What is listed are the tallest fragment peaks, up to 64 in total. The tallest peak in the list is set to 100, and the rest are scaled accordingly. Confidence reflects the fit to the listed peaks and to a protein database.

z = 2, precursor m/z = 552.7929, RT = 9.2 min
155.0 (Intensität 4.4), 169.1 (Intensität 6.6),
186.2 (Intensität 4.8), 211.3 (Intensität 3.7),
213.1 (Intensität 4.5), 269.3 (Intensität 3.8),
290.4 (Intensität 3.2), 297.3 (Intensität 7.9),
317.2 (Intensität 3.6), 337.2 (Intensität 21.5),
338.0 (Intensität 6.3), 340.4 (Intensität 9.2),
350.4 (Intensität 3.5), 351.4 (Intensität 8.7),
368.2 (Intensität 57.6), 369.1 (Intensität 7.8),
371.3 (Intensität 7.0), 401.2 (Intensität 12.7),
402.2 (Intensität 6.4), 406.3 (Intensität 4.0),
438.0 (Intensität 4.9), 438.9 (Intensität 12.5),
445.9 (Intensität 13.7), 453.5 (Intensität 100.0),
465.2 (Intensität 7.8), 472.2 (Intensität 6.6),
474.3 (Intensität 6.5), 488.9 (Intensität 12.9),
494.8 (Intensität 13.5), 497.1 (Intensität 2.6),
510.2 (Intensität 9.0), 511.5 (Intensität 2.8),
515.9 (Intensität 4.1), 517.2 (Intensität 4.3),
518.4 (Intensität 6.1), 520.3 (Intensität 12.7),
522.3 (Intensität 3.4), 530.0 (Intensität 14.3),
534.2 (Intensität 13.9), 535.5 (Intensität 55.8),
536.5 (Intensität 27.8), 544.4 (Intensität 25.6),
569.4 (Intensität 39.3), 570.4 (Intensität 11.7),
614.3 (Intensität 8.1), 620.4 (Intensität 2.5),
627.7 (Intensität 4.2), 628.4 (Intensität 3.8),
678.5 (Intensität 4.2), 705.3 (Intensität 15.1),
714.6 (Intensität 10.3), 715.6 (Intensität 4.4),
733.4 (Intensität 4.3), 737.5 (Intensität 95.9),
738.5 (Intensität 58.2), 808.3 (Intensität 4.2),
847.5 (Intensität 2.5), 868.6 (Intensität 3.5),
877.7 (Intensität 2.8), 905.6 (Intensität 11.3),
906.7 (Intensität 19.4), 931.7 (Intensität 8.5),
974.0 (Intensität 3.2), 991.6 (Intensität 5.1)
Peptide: GAAPAPAPAPER - 0.99
Mods: none | Monoisotopic mass: 1103.5724 Da | Matched intensity: 52% | Precursor neutral mass: 1103.571 Da | Order not shown by the fragments: G1-A2, P10-R12
Explained peaks:
a4 269.3
b4 297.3
a5 340.4
b5-18 350.4
b5 368.2
b5 iso1 369.1
y3 401.2
y9^2 453.5
b6 465.2
y4 472.2
y10^2 488.9
b7-18 518.4
y5 569.4
y5 iso1 570.4
y7 737.5
y7 iso1 738.5
y9 905.6

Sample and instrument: Peptides were generated by digestion with trypsin. For these measurements the instrument was LTQ Orbitrap Elite. Fragment tolerance: 0.5 m/z.